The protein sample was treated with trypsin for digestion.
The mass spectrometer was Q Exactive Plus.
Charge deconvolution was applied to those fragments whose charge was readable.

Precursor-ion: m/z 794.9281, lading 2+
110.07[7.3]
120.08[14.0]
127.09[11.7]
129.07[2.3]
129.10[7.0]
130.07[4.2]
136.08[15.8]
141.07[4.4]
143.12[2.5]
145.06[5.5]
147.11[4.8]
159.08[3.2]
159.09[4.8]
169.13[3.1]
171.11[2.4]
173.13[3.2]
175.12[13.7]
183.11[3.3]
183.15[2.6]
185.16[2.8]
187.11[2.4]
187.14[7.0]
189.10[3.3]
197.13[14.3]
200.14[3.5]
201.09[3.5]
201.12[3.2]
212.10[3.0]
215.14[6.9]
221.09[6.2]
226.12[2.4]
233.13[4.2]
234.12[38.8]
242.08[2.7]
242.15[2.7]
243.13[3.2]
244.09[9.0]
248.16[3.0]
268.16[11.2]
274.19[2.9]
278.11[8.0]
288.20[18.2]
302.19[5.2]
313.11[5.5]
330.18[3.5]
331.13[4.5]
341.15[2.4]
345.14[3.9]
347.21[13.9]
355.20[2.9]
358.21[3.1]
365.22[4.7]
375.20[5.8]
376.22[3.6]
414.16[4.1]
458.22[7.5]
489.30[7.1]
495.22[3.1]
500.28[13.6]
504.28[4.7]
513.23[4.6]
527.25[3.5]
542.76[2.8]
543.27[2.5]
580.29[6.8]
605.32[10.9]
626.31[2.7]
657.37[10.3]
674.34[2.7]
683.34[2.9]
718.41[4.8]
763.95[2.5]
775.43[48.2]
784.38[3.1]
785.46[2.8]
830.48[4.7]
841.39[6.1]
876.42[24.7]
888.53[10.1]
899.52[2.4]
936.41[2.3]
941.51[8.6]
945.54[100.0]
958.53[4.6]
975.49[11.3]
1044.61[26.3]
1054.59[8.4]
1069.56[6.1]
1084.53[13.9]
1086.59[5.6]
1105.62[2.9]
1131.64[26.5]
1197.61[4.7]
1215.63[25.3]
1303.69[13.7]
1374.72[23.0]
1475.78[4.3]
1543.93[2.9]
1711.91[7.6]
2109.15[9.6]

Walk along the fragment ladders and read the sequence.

Precursor m/z = 794.9281, charge = 2+, neutral mass = 1587.842 Da.

y ions: C-terminus first, starting mass water plus a proton (19.018):
y1 175.12: +156.10 = R
y2 288.20: +113.08 = L/I
y4 504.28: +216.08 = possibly D + T, or E + S (order not shown)
y5 605.32: +101.04 = T
y6 718.41: +113.09 = L/I
y7 775.43: +57.02 = G
y9 945.54: +170.11 = possibly A + V, or G + L/I (order not shown)
y10 1044.61: +99.07 = V
y11 1131.64: +87.03 = S
y12 1303.69: +172.05 = D(+57.02)
y13 1374.72: +71.03 = A
y14 1475.78: +101.06 = T
Gap between the last y ion and the whole peptide (MH+): 113.07 = L/I

In the b series, reading runs from the N-terminus and begins at a proton (1.007):
b2 215.14: +214.13 = possibly L/I + T (order not shown)
b4 458.22: +243.08 = possibly D + Q, or E + N (order not shown)

These singly charged ions give only part of the sequence: LTAD(cam)SV[gap 170.11]GLT[gap 216.08]LR. Mass does not tell L from I, so L stands for either.

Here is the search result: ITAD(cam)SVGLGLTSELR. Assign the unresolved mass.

170.11: GL, 170.106 by calculation
216.08: SE, 216.075 by calculation
Its calculated mass is 1587.847 Da, and the precursor gives 1587.842.

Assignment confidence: 0.90
What each peak is:
ion	m/z
internal-GL-28	143.12
internal-GL	171.11
y1	175.12
internal-SV	187.11
a2	187.14
b2-18	197.13
b2	215.14
internal-EL	243.13
internal-AD(cam)	244.09
b3-18	268.16
y2	288.20
internal-AD(cam)S-18	313.11
internal-AD(cam)S	331.13
internal-TAD(cam)	345.14
b4	458.22
y4	504.28
b5-18	527.25
y5	605.32
b6-18	626.31
b7-18	683.34
y6	718.41
y7	775.43
y9	945.54
y10	1044.61
y11	1131.64
y12	1303.69
y13	1374.72
y14	1475.78